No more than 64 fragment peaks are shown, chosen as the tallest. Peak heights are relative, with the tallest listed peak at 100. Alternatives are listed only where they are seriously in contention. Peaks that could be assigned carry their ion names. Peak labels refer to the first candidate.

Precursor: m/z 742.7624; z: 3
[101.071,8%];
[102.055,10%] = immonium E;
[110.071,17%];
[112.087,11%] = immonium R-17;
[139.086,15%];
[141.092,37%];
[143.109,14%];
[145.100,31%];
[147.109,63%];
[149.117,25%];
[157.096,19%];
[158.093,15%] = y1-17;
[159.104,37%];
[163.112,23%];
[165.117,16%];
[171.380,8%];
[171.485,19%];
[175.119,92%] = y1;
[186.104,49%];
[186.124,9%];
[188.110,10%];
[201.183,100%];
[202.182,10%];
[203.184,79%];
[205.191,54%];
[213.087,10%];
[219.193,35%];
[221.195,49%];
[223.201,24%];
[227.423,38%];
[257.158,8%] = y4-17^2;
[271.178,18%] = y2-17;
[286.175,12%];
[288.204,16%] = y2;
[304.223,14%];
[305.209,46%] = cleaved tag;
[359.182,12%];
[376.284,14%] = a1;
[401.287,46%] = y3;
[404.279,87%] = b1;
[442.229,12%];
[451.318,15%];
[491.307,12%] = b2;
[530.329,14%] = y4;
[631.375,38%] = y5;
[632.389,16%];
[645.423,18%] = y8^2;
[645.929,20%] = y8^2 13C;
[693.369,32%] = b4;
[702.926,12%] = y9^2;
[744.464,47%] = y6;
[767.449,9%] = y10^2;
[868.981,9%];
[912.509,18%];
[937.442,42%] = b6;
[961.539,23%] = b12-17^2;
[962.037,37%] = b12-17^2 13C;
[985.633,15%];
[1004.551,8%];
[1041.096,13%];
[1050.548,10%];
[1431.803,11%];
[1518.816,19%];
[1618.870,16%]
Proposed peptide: [+304.2054]-VSSDEDLK[+304.2054]LTELLR (near certain, 99%)
Mods: an iTRAQ 8-plex tag on the N-terminus and an iTRAQ 8-plex tag on K8
Calculated mass: 2225.2728 Da
Mass error: -3.4 ppm
Precursor neutral mass: 2225.265 Da

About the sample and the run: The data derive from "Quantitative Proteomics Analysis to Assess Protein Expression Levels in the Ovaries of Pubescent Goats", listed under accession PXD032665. Derived from Capra hircus. Peptides were generated by digestion with trypsin. Instrument: Q Exactive HF.